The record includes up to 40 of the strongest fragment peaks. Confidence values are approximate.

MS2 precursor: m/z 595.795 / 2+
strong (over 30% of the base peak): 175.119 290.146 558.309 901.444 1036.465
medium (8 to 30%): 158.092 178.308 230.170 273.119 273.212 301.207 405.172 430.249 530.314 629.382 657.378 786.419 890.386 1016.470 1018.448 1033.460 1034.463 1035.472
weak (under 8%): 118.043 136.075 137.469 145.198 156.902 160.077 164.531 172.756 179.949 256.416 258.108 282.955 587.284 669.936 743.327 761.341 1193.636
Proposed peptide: [TMT6plex]-AEQVEDDR
Estimated probability: 99%
Modifications: a TMT 6/10/11-plex tag on the N-terminus
Formula: C45[13C]4H80N13[15N]O20
Calculated monoisotopic mass: 1189.5778 Da
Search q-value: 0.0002
Taxon: Mus musculus
Precursor neutral mass: 1189.575 Da
Cleavage: one end was not made by the enzyme
Residues the ladder does not order: none
Marked peaks: 158.092 (y1-NH3); 175.119 (y1); 230.170 (intact tag); 258.108 (EQ internal); 273.119 (y2-NH3); 273.212 (a1); 290.146 (y2); 301.207 (b1); 405.172 (y3); 430.249 (b2); 530.314 (a3); 558.309 (b3); 587.284 (precursor-NH3++); 629.382 (a4); 657.378 (b4); 743.327 (y6-H2O); 761.341 (y6); 786.419 (b5); 890.386 (y7); 901.444 (b6); 1016.470 (b7)

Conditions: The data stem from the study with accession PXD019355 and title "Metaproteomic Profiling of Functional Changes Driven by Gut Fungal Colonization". organism=Mus musculus. Experimental condition: material: jejunal tissue. Digested with trypsin. Setup: Orbitrap Fusion Lumos, HCD.